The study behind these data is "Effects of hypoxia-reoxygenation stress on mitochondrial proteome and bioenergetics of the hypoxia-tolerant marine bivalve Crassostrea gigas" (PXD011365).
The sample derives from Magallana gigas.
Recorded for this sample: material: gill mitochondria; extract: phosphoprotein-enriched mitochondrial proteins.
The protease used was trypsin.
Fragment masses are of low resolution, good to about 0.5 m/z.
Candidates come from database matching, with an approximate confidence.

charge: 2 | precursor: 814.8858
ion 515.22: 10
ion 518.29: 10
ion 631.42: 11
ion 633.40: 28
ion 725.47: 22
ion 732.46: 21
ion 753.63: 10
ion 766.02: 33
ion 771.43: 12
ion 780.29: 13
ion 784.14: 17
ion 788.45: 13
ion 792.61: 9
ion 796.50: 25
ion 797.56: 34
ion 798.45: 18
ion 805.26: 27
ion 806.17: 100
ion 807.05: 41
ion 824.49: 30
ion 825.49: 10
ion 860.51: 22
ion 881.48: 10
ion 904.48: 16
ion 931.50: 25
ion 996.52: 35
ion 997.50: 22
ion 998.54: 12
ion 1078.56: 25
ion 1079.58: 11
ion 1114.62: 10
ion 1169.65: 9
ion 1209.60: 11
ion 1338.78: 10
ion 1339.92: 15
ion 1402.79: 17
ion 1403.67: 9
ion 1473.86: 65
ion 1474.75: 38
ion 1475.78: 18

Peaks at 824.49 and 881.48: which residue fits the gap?
Observed difference: 56.99. Matching residue: glycine (G). Residue mass: 57.02.

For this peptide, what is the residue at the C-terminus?
Histidine, H.

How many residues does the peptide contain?
It contains 15 residues.

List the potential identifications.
{"RDENPIVGDTASFAH": "99%"}

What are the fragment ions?
806.17 → prec-18^2
1473.86 → b14
1474.75 → b14 M+1
996.52 → b9
824.49 → b7
633.40 → y6
796.50 → a7
725.47 → b6
997.50 → b9 M+1
1402.79 → b13
904.48 → y9
515.22 → b4
825.49 → b7 M+1
1114.62 → y11
881.48 → b8
1403.67 → b13 M+1

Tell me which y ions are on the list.
y6, y9 and y11.

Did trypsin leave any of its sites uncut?
The count is 1, after R1.

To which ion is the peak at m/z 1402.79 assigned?
The peak at m/z 1402.79 is b13: the first 13 residues (RDENPIVGDTASF), charge 1+.

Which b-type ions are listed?
b4, b6, b7, b8, b9, b13 and b14.